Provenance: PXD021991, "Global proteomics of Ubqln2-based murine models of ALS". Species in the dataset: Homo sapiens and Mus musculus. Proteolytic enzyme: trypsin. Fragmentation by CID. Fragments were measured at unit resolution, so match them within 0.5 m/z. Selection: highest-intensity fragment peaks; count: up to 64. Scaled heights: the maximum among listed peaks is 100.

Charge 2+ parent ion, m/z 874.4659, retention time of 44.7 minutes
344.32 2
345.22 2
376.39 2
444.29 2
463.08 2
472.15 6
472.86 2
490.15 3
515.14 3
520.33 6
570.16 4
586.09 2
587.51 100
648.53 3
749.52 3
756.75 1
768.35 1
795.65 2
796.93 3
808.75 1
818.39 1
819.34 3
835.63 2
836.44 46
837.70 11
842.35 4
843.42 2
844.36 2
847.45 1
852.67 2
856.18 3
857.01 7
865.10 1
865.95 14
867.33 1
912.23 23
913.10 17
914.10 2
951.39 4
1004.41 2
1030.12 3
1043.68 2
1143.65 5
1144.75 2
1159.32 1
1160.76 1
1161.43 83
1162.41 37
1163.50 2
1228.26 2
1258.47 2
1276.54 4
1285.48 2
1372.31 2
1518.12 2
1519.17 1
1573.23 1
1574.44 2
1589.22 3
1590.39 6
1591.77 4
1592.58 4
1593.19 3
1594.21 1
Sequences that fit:
1) (+229.16)-NQDPLDSTQGSK(+229.16): 0.99
PTMs: a TMT 6/10/11-plex tag on the N-terminus and a TMT 6/10/11-plex tag on K12
Formula: C67[13C]8H124N18[15N]2O27
Calculated mass: 1746.9154 Da
Share of listed intensity explained: 75%
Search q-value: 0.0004
Protein: WASH complex subunit 2 (Washc2, Q6PGL7)
Location: 910-921
Organism: Mus musculus
Stretches of unproven order: P4-L5
Identified fragments: 344.32 b1 | 376.39 y1 | 444.29 a2 | 472.15 b2 | 520.33 y3 | 570.16 b3-NH3 | 587.51 b3 | 648.53 y4 | 749.52 y5 | 819.34 y6-NH3 | 836.44 y6 | 912.23 b6 | 913.10 b6 13C | 951.39 y7 | 1143.65 y9-H2O | 1144.75 y9-H2O 13C | 1161.43 y9 | 1162.41 y9 13C | 1258.47 y10-H2O | 1276.54 y10 | 1285.48 b10